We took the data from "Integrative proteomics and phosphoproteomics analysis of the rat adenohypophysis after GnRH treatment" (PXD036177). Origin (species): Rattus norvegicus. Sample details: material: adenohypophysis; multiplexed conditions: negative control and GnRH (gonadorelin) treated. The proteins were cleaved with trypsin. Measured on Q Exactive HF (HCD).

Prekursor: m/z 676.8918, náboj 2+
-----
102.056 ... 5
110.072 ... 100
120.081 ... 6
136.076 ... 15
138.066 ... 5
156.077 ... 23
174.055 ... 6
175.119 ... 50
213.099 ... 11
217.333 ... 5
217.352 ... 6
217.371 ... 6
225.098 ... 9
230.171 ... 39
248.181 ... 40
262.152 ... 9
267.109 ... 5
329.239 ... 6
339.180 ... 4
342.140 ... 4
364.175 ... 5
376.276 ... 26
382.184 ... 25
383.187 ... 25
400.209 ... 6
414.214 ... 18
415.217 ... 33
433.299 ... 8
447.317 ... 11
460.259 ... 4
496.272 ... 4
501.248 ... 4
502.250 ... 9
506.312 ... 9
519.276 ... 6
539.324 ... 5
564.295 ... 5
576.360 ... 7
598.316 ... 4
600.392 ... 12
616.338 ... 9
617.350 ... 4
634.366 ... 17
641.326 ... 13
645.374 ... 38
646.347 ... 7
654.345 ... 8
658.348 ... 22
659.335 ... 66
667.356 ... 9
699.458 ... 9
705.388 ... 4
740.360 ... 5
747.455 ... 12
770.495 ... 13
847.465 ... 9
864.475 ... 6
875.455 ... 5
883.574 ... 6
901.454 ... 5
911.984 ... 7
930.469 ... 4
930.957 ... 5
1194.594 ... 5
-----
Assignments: 110.072 H immonium | 230.171 whole tag | 156.077 y1 | 770.495 b6 | 600.392 b4 | 213.099 y2 | 699.458 b5 | 883.574 b7 | 329.239 b1 | 138.066 y1-18 | 102.056 E immonium | 342.140 y3
Peptide: (+229.16)-VTAVVALQEGH (prob. 90%)
Theoretical neutral mass: 1351.7663 Da
Mass error: +2.1 ppm
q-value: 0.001
Protein match: Acyl-CoA synthetase family member 3 (Acsf3, D3ZUX7)
Position in protein: 597-607
Protein's organism: Rattus norvegicus
Observed mass: 1351.769 Da
Order not fixed by the main ion series: T2-V4